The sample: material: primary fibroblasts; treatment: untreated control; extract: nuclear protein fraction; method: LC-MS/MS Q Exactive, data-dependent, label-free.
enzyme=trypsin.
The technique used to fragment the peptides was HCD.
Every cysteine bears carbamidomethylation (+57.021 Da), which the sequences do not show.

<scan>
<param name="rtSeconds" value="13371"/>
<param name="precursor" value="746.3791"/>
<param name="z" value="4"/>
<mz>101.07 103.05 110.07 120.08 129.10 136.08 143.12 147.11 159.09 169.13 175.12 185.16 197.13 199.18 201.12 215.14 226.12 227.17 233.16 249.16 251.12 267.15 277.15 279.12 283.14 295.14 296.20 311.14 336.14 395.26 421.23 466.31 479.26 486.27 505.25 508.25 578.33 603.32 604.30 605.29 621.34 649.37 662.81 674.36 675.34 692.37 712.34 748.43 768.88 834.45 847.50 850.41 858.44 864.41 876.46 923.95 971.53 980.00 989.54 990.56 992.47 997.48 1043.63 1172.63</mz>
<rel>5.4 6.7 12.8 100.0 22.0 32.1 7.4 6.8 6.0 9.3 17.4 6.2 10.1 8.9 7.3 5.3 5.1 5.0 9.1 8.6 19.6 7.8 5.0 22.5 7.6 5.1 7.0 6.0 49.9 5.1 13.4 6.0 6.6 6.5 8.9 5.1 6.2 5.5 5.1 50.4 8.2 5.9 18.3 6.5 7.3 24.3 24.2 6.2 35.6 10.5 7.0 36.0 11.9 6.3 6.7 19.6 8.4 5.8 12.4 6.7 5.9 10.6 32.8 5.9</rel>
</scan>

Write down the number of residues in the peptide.
It contains 25 residues.

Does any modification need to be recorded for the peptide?
No, none to report.

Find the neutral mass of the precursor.
2981.487 Da = 4 × (m/z − 1.00728).

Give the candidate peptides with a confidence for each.
QLHELAPSIFFYLVDAEQGRLCGYR - almost certain, 99%

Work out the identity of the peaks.
175.12 y(1) +R, 505.25 y(8)++, 605.29 y(10)++ +AE, 662.81 y(11)++ +D, 712.34 y(12)++ +V, 768.88 y(13)++ +L, 850.41 y(14)++ +Y, 923.95 y(15)++ +F, 997.48 y(16)++ +F, 508.25 b(4), 621.34 b(5) +L, 692.37 b(6) +A, 876.46 b(8) +PS, 989.54 b(9) +I, 864.41 y(7)-NH3, 992.47 y(8)-NH3, 603.32 b(5)-H2O, 674.36 b(6)-H2O, 675.34 b(6)-NH3, 858.44 b(8)-H2O, 971.53 b(9)-H2O, 486.27 b(9)-H2O++, 101.07 a(1), 201.12 int(SI), 249.16 int(YL-CO), 267.15 int(FF-CO), 277.15 int(YL), 283.14 int(FY-CO), 295.14 int(FF), 311.14 int(FY), 110.07 Imm-H, 120.08 Imm-F, 136.08 Imm-Y